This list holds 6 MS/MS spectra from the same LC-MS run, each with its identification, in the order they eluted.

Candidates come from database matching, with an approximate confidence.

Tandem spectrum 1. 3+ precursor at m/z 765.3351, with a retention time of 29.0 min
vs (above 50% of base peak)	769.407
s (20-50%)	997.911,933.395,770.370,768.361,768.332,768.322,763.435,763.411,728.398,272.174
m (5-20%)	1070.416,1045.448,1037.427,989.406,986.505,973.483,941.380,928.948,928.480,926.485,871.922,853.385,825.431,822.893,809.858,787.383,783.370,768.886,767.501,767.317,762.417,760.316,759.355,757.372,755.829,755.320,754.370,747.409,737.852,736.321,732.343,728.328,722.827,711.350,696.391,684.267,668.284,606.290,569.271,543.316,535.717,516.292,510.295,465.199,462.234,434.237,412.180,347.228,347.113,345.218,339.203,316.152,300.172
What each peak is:
345.218 y3 +TPK
783.370 y7
722.827 y14^2+
809.858 y16^2+ +SS
853.385 y17^2+ +S
933.395 y18^2+ +C[Carbamidomethyl]
997.911 y19^2+ +E
300.172 b2 +WI
989.406 y19-NH3^2+
1045.448 y20-H2O^2+
272.174 a2
Hits:
- WIEC[Carbamidomethyl]SSSGETISSSHEGDTPK | 90%
Chemical formula: C94H144N26O39S | Calculated monoisotopic mass: 2292.9805 Da | Error: +1.3 ppm | Precursor neutral mass: 2292.983 Da

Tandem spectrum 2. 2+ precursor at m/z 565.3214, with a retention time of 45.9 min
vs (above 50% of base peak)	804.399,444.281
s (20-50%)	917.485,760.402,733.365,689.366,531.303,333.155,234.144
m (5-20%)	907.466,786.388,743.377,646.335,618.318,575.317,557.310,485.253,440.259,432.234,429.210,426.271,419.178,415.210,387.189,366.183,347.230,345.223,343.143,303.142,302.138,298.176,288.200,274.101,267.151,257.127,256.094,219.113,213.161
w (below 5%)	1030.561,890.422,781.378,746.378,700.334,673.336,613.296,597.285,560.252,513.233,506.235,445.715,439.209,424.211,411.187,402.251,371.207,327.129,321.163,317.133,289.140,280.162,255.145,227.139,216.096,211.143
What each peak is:
432.234 y3 +WAR
531.303 y4 +V
646.335 y5 +D
733.365 y6 +S
804.399 y7 +A
917.485 y8 +I
1030.561 y9 +L
213.161 b2 +VL
415.210 y3-NH3
786.388 y7-H2O
256.094 int(ASD-H2O)
274.101 int(ASD)
387.189 int(IASD)
Hits:
- VLIASDVWAR | 99%
Chemical formula: C52H84N14O14 | Calculated monoisotopic mass: 1128.6291 Da | Error: -0.8 ppm | Protein's organism: Arabidopsis thaliana | Precursor neutral mass: 1128.628 Da

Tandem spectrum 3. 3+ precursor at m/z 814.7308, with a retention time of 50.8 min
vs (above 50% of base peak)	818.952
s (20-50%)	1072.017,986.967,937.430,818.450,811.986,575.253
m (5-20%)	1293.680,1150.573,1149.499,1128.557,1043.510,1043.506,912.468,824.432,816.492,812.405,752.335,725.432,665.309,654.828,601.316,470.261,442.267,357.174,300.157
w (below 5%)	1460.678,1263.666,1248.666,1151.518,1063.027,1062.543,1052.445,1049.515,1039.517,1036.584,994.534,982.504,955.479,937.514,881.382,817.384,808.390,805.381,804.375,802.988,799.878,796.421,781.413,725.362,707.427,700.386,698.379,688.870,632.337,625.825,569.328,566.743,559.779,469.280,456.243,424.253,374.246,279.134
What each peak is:
665.309 y6
752.335 y7 +S
881.382 y8 +E
1052.445 y10 +GN
1149.499 y11 +P
575.253 y11^2+
1460.678 y14 +PTL
937.430 y17^2+ +FEH
986.967 y18^2+ +V
1043.506 y19^2+ +I
1072.017 y20^2+ +G
1128.557 y21^2+ +I
300.157 b3 +GEI
357.174 b4 +G
470.261 b5 +I
569.328 b6 +V
982.504 b9 +FEH
1293.680 b12 +PTL
781.413 b15^2+ +PGN
1039.517 b20^2+
817.384 y8-CH4SO
566.743 y11-NH3^2+
698.379 b7-H2O
442.267 a5
Hits:
- GEIGIVFEHPTLPGNESGGWM[Oxidation]AK | 99%
Chemical formula: C109H164N28O34S | Calculated monoisotopic mass: 2441.1685 Da | Error: +0.8 ppm | Precursor neutral mass: 2441.171 Da

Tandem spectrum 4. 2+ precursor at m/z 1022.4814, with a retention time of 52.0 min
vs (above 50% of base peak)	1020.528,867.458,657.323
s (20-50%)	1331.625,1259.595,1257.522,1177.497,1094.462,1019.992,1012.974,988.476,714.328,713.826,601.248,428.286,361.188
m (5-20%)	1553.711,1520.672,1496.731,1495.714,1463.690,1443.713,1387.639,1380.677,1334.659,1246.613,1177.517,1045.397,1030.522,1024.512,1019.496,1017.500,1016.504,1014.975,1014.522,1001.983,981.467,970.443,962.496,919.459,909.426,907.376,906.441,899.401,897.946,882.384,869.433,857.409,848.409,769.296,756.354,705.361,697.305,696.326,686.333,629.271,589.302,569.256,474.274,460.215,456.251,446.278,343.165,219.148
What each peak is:
657.323 y5
867.458 y7 +PL
1030.522 y8 +Y
1259.595 y10 +ND
1443.713 y12 +IA
601.248 b5
714.328 b6 +I
899.401 b8 +AN
1177.497 b10 +DY
1387.639 b12 +PL
697.305 b6-NH3
882.384 b8-NH3
1257.522 b11-NH3
1553.711 b14-H2O
686.333 a6
Hits:
- INEDEIANDYPLPSYYK | 90%
Chemical formula: C93H134N20O32 | Calculated monoisotopic mass: 2042.9473 Da | Error: +0.5 ppm | Precursor neutral mass: 2042.948 Da

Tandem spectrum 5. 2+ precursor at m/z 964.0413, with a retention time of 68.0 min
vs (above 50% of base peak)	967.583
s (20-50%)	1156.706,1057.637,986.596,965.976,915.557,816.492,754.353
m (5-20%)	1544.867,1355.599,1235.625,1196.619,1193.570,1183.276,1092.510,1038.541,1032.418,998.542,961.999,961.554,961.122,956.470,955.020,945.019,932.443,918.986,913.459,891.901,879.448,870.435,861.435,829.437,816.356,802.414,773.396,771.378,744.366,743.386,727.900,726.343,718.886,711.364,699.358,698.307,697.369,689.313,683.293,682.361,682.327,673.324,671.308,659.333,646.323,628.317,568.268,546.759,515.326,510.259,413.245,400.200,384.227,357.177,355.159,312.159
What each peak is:
515.326 y4
816.492 y7 +TSL
915.557 y8 +V
986.596 y9 +A
1057.637 y10 +A
1156.706 y11 +V
384.227 b4
771.378 b8
870.435 b9 +V
510.259 b6-H2O
568.268 b7-NH3
754.353 b8-NH3
743.386 a8
955.020 precursor-H2O^2+
Hits:
- VVANGSGWVAAVTSLNLLR | 90%
Chemical formula: C86H143N25O25 | Calculated monoisotopic mass: 1926.0687 Da | Error: -0.3 ppm | Precursor neutral mass: 1926.068 Da

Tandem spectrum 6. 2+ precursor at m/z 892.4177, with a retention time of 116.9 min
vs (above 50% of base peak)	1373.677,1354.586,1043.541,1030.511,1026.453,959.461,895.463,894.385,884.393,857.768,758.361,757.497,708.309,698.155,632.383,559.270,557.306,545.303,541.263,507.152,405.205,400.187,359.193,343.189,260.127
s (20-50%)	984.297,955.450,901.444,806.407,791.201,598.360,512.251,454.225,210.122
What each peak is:
884.393 y8
1026.453 y10 +AA
1354.586 y13 +EQA
359.193 b4
559.270 b6 +AE
758.361 b8 +QA
541.263 b6-H2O
Hits:
- SSLAAEQAAAGSFDTAMR | 90%
Chemical formula: C73H118N22O28S | Calculated monoisotopic mass: 1782.8207 Da | Error: +0.1 ppm | Precursor neutral mass: 1782.821 Da

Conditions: Sample origin: Arabidopsis thaliana. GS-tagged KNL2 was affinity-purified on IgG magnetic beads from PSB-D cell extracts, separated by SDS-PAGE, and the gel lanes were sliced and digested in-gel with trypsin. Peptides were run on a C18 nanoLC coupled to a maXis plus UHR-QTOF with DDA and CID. Sample conditions: extract: IgG bead affinity purification, in-gel tryptic digest. Digested with trypsin. The instrument used was maXis.